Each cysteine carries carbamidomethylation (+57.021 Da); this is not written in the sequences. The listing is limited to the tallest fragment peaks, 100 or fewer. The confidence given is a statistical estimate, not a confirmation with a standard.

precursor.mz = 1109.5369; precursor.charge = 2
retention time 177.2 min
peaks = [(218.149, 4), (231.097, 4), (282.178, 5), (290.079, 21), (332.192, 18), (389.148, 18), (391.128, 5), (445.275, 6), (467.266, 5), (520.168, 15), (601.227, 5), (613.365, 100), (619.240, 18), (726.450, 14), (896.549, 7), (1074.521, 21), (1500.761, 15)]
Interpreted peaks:
y(2): 218.149
b(2): 231.097
internal-IPA: 282.178
internal-EC: 290.079
y(3): 332.192
internal-CEV: 389.148
b(3): 391.128
y(4): 445.275
b(4): 520.168
b(5)-H2O: 601.227
y(6): 613.365
b(5): 619.240
y(7): 726.450
y(9): 896.549
y(14): 1500.761
Interpretation: TECEVVTSDWDGIIPALNAK
Estimated confidence: 0.99
Close rivals: n/a
Modifications: only the fixed ones
Matched intensity: 91%
Bond coverage: 11 of 19
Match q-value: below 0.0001
Residues whose order the peaks leave open: T1-E2, T7-D11, G12-I13, P15-A16, A19-K20

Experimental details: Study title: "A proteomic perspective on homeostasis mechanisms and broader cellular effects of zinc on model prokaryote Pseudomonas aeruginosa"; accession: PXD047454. The analysed material came from Pseudomonas aeruginosa PAO1. The sample: material: cells; medium: M9 minimal medium; time: 16 h (mid-log phase). Peptides were produced with trypsin as the protease. Analysis was carried out on Q Exactive.